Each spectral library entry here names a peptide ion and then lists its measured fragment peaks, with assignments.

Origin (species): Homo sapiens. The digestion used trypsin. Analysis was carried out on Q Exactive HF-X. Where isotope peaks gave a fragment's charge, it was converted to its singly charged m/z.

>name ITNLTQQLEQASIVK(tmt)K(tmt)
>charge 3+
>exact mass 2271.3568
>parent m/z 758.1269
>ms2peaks
1360.859|999 [y8] 1473.943|882 [y9] 230.170|715 [intact tag] 1231.817|648 [y7] 1032.720|647 [y5]
1103.757|612 [y6] 329.182|560 [b3] 311.171|551 [b3-H2O] 376.276|496 [y1] 1831.108|413 [y12]
1602.002|401 [y10] 1713.036|389 [y11-NH3] 1584.979|347 [y10-NH3] 832.604|340 [y3] 216.098|304 [TN internal]
200.139|253 [NL-CO internal] 1730.061|253 [y11] 197.128|239 [b2-H2O] 945.689|216 [y4] 215.139|207 [b2]
2272.388|195 230.114|188 [TQ internal] 1214.790|187 [y7-NH3] 187.144|185 [a2] 733.535|183 [y2]
101.071|180 [immonium Q] 358.172|178 [TQQ internal] 1451.815|165 1342.847|155 [y8-H2O] 213.473|149
110.071|142 136.076|136 228.134|132 [NL internal] 240.098|125 412.219|120
1695.019|118 248.181|116 1814.087|115 [y12-NH3] 257.124|111 [QQ internal] 395.193|102
175.119|100 353.182|95 [QLE-H2O internal] 371.193|92 [QLE internal] 414.271|88 [a4] 142.123|84
212.103|79 [TQ-H2O internal] 325.187|78 214.155|77 [QL-CO internal] 442.265|72 [b4] 367.270|72 [y2(2+)]
1315.811|71 284.158|70 242.150|64 [QL internal] 312.152|64 [b3-NH3] 120.081|62
1944.194|61 [y13] 430.230|59 [TNLT internal] 792.499|57 [y10-H2O(2+)] 523.344|57 119.082|56
471.255|56 [LTQQ internal] 575.408|55 102.055|54 [immonium E] 243.134|54 [LE internal]
Match confidence: secure

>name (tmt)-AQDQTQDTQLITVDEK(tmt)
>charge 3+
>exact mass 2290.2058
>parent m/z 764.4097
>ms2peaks
1187.594|999 230.170|750 [intact tag] 1059.536|589 1076.562|575 376.276|545 [y1]
1002.515|543 820.461|532 [y5] 620.346|471 [y3] 505.318|464 [y2] 773.399|378 [b5]
672.351|378 [b4] 1159.600|349 544.293|322 [b3] 1016.485|321 [b7] 746.416|308
437.741|298 1117.532|264 [b8] 101.071|247 [immonium Q] 110.071|245 719.414|235 [y4]
755.389|233 [b5-H2O] 901.458|227 [b6] 933.546|215 [y6] 609.357|213 175.119|195
832.602|176 230.113|161 1245.589|159 [b9] 382.225|132 1925.031|132
429.266|130 [b2] 1358.673|129 [b10] 373.712|128 136.076|127 269.124|125
1099.518|120 [b8-H2O] 186.087|120 1300.679|115 345.140|113 [DQT internal] 1169.581|111
212.103|111 1175.743|109 437.240|109 1810.001|107 244.093|105
217.082|104 883.447|101 [b6-H2O] 327.130|100 [DQT-H2O internal] 539.339|99 998.473|99 [b7-H2O]
800.457|97 423.743|96 340.197|92 586.289|89 155.081|88
874.473|83 [y13(2+)] 1227.581|82 [b9-H2O] 367.229|81 1419.865|78 771.437|77
1372.719|77 1288.823|75 745.413|74 315.129|73
Match confidence: secure

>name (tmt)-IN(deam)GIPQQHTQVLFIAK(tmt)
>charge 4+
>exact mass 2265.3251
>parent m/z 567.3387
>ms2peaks
447.313|999 [y2] 120.081|552 [immonium F] 1347.721|536 [b10] 376.275|526 [y1] 1446.790|380 [b11]
458.281|328 [b2] 1329.710|322 [b10-H2O] 628.386|304 [b4] 230.170|290 [intact tag] 560.397|288 [y3]
1219.663|265 [b9] 1201.652|226 [b9-H2O] 1118.615|216 [b8] 110.071|193 [immonium H] 981.557|188 [b7]
707.465|178 [y4] 515.303|167 [b3] 1418.795|140 [a11] 1236.690|129 720.342|98 [PQQHTQ internal]
1559.874|97 [b12] 600.391|91 [a4] 1303.695|88 343.254|87 [b1] 1319.726|86 [a10]
233.165|84 [LF-CO internal] 1090.621|80 [a8] 853.499|79 [b6] 1175.634|70 1400.778|70
136.076|68 1428.781|65 [b11-H2O] 1191.665|64 [a9] 354.177|42 [PQQ internal] 609.843|42
1301.716|41 1173.655|40 819.409|36 315.259|36 [a1] 367.172|34 [QHT internal]
226.118|33 [PQ internal] 702.331|32 1329.794|31 101.071|30 [immonium Q] 248.181|29
261.160|29 [LF internal] 175.119|28 791.414|28 221.103|28 [HT-H2O internal] 230.113|26 [TQ internal]
103.054|26 287.187|26 373.283|25 239.114|25 [HT internal] 692.347|25
672.411|25 592.283|24 [PQQHT internal] 574.273|22 1531.878|22 [a12] 1107.640|22
953.561|22 [a7] 402.281|22 466.240|21 [HTQV internal] 157.133|21
Match confidence: secure

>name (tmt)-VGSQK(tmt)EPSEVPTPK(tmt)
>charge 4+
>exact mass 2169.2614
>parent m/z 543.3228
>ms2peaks
1400.779|999 [b9] 473.330|931 [y2] 1087.651|708 [b6] 1372.784|586 [a9] 230.170|316 [intact tag]
584.361|307 [K(tmt)EP internal] 1271.736|294 [b8] 376.276|289 [y1] 958.608|259 [b5] 671.429|220 [y4]
1059.655|192 [a6] 171.113|191 [PT-CO internal] 1253.726|171 [b8-H2O] 237.168|155 [y2(2+)] 1629.014|143
199.108|121 [PT internal] 1243.741|110 [a8] 1471.855|106 [a10] 1499.848|101 [b10] 1085.692|91
574.377|82 [y3] 329.238|76 [b1] 1382.767|76 [b9-H2O] 930.614|72 [a5] 1245.660|72
102.055|70 [immonium E] 181.097|56 [PT-H2O internal] 296.124|50 [EPS-H2O internal] 1217.663|49 1354.770|49
301.244|48 [a1] 932.534|46 386.260|45 [b2] 1184.706|43 [b7] 653.419|42 [y4-H2O]
1474.891|41 314.135|37 [EPS internal] 317.206|34 209.092|32 167.081|32 [PS-H2O internal]
601.351|29 [b4] 110.071|29 175.119|28 185.092|28 [PS internal] 1069.637|27 [b6-H2O]
133.043|25 490.318|24 487.308|23 [K(tmt)E internal] 430.287|21 322.187|20
473.295|20 [b3] 654.863|19 931.520|19 330.270|19 173.150|18
556.366|17 [y3-H2O] 1227.747|16 1315.735|16 153.102|15 313.243|15
1454.851|15 1072.547|15 759.420|15 1044.554|14
Match confidence: secure